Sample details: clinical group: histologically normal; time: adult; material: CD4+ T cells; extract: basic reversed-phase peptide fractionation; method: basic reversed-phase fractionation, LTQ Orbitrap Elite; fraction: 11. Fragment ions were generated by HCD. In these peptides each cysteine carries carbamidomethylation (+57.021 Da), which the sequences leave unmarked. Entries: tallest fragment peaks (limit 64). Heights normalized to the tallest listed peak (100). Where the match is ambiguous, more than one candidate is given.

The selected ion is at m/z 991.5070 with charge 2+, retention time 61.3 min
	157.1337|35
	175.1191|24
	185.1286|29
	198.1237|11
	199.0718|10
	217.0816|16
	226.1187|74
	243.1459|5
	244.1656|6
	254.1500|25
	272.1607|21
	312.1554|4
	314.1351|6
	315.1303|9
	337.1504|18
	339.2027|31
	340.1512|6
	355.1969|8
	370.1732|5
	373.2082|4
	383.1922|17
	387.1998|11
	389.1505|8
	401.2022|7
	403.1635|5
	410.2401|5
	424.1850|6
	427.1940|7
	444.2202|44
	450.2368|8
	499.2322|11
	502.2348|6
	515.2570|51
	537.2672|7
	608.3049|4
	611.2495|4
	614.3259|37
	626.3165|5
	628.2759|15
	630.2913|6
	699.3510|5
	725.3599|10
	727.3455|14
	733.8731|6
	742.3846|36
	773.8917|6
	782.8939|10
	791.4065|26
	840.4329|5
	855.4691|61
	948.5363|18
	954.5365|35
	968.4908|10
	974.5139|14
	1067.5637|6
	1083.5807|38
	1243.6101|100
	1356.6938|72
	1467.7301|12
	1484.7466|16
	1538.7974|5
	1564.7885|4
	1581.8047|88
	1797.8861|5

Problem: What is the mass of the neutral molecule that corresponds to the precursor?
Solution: (m/z − 1.00728) × 2 = 1980.999 Da.

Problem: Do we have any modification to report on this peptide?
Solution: Negative.

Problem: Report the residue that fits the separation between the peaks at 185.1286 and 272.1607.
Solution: The spacing of 87.0321 matches serine (S), whose residue mass is 87.0320.

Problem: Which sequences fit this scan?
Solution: ALSEPQLCEVLQVAGPDR
Assignment confidence: secure
Other possibilities: n/a

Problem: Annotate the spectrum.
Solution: y1 175.1191, y3 387.1998, y4 444.2202, y5 515.2570, y6 614.3259, y7 742.3846, y8 855.4691, y9 954.5365, y10 1083.5807, y11 1243.6101, y12 1356.6938, y13 1484.7466, y14 1581.8047, y14++ 791.4065, y16 1797.8861, b2 185.1286, b3 272.1607, b4 401.2022, b6 626.3165, b14 1538.7974, y3-NH3 370.1732, y4-NH3 427.1940, y7-NH3 725.3599, y13-H2O++ 733.8731, y14-NH3 1564.7885, y14-NH3++ 782.8939, b3-H2O 254.1500, b4-H2O 383.1922, b6-H2O 608.3049, a2 157.1337, a3 244.1656, a4 373.2082, internal PQ-CO 198.1237, internal SE-H2O 199.0718, internal SE 217.0816, internal PQ 226.1187, internal SEP 314.1351, internal PQL 339.2027, internal CEV 389.1505, internal LCE 403.1635, internal PQLC 499.2322, internal LCEV 502.2348, internal PQLCE 628.2759, internal PQLCEV 727.3455

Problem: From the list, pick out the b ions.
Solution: b2, b3, b4, b6 and b14.

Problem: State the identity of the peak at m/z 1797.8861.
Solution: m/z 1797.8861: y16, the last 16 residues (SEPQLCEVLQVAGPDR), charge 1+.